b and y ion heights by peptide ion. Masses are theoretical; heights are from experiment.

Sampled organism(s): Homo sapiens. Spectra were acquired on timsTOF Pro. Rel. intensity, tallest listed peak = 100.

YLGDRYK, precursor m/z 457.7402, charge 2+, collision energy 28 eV
> 334.176,100 "b3"
> 466.277,55 "y3"
> 581.304,77 "y4"
> 605.304,30 "b5"
> 638.326,50 "y5"
> 768.367,64 "b6"

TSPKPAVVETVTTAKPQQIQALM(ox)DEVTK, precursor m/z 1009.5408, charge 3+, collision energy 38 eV
> 414.235,28 "b4"
> 476.271,25 "y4"
> 511.287,6 "b5"
> 755.927,31 "b15 2+"
> 804.454,7 "b16 2+"
> 858.453,36 "y15 2+"
> 908.977,30 "y16 2+"
> 909.504,18 "b9"
> 922.455,5 "y8"
> 959.501,25 "y17 2+"
> 1010.552,100 "b10"
> 1050.514,30 "y9"
> 1053.084,26 "b20 2+"
> 1059.559,18 "y19 2+"
> 1307.194,40 "y24 2+"

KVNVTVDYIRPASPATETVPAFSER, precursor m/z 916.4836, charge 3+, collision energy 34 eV
> 441.282,88 "b4"
> 641.398,60 "b6"
> 706.352,14 "y6"
> 756.425,13 "b7"
> 906.468,47 "y8"
> 914.981,30 "y17 2+"
> 921.491,52 "b17 2+"
> 996.513,64 "y18 2+"
> 1054.026,58 "y19 2+"
> 1103.561,100 "y20 2+"
> 1154.084,78 "y21 2+"
> 1188.674,55 "b10"
> 1260.640,64 "y23 2+"
> 1310.174,63 "y24 2+"

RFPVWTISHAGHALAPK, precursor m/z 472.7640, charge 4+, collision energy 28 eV
> 244.166,37 "y2"
> 304.177,52 "b2"
> 315.203,16 "y3"
> 318.695,35 "y6 2+"
> 382.724,26 "y8 2+"
> 401.230,13 "b3"
> 428.287,23 "y4"
> 451.254,59 "y9 2+"
> 494.770,43 "y10 2+"
> 499.324,18 "y5"
> 500.298,100 "b4"
> 598.322,17 "b10 2+"
> 601.836,31 "y12 2+"
> 626.833,10 "b11 2+"
> 636.383,19 "y6"
> 686.377,32 "b5"
> 693.404,61 "y7"
> 695.362,23 "b12 2+"
> 730.881,23 "b13 2+"
> 744.410,5 "y14 2+"
> 764.441,28 "y8"
> 787.423,37 "b14 2+"
> 787.425,20 "b6"
> 871.468,21 "b16 2+"
> 900.509,6 "b7"
> 901.500,10 "y9"
> 987.541,6 "b8"
> 988.532,11 "y10"
> 1101.616,13 "y11"
> 1124.600,19 "b9"

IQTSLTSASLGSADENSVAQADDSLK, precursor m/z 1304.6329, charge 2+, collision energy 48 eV
> 347.229,60 "y3"
> 462.256,81 "y4"
> 543.314,52 "b5"
> 577.283,89 "y5"
> 644.361,63 "b6"
> 648.320,90 "y6"
> 731.393,19 "b7"
> 776.378,90 "y7"
> 802.430,100 "b8"
> 847.416,87 "y8"
> 889.463,56 "b9"
> 946.484,76 "y9"
> 1059.568,49 "b11"
> 1276.602,89 "y12"